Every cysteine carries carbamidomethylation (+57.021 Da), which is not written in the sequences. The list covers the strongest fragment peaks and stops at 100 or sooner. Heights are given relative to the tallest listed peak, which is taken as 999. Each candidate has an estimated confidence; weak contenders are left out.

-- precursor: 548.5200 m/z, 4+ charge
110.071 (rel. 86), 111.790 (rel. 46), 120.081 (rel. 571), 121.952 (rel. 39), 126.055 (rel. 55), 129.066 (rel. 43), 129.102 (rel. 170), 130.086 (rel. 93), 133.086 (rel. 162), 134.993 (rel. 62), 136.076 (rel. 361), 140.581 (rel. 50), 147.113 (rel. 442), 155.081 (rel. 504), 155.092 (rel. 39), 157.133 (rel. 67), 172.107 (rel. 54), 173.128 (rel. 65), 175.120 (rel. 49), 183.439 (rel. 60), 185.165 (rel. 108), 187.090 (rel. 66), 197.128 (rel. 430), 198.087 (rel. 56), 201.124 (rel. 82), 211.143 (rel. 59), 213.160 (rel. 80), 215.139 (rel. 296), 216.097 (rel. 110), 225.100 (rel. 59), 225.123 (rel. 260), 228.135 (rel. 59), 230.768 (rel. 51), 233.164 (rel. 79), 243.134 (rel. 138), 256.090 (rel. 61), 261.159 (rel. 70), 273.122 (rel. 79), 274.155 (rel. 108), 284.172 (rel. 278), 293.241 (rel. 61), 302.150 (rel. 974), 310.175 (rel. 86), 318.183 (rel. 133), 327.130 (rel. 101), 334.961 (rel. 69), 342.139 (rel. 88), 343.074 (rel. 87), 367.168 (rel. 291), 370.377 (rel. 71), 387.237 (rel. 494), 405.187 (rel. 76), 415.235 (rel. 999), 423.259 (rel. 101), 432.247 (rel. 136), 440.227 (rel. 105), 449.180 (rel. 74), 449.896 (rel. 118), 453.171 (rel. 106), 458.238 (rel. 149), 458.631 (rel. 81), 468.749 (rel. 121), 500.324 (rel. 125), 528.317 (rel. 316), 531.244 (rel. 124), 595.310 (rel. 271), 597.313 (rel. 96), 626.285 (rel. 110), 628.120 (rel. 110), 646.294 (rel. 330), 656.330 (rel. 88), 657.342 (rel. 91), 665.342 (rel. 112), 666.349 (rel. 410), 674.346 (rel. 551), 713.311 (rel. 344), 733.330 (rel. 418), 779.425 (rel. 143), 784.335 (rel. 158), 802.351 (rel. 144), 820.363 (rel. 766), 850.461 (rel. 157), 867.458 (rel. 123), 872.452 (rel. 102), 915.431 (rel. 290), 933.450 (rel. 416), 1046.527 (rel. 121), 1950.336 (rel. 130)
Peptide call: EIESQGSIPGFLISSGMSSHK
Confidence: 90%
Mods: none; Elemental formula: C94H151N25O33S; Share of listed intensity explained: 63%; Source protein: Transcription initiation factor TFIID subunit 7-like (TAF7L, Q5H9L4); Protein positions: 290-310; Taxon: Homo sapiens
Marked peaks: y1 at 147.113; y2 at 284.172; y4 at 458.238; y6 at 646.294; y7 at 733.330; y7^2 at 367.168; y8 at 820.363; y9 at 933.450; y10 at 1046.527; y13^2 at 674.346; y13^3 at 449.896; b2 at 243.134; y1-H2O at 129.102; y1-NH3 at 130.086; y4-H2O at 440.227; y8-H2O at 802.351; y9-H2O at 915.431; y13-H2O^2 at 665.342; b2-H2O at 225.123; b6-H2O at 626.285; b7-H2O at 713.311; a2 at 215.139; internal PG at 155.081; internal SI-CO at 173.128; internal SQ-H2O at 198.087; internal SI at 201.124; internal IP at 211.143; internal SQ at 216.097; internal SH at 225.100; internal FL-CO at 233.164; internal FL at 261.159; internal SQG at 273.122; internal PGF at 302.150; internal GFL at 318.183; internal IPGF at 415.235; internal PGFLI at 528.317; Imm-H at 110.071; Imm-F at 120.081

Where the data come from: Source species: Homo sapiens. The protease used was trypsin. Precursor fragmentation: HCD.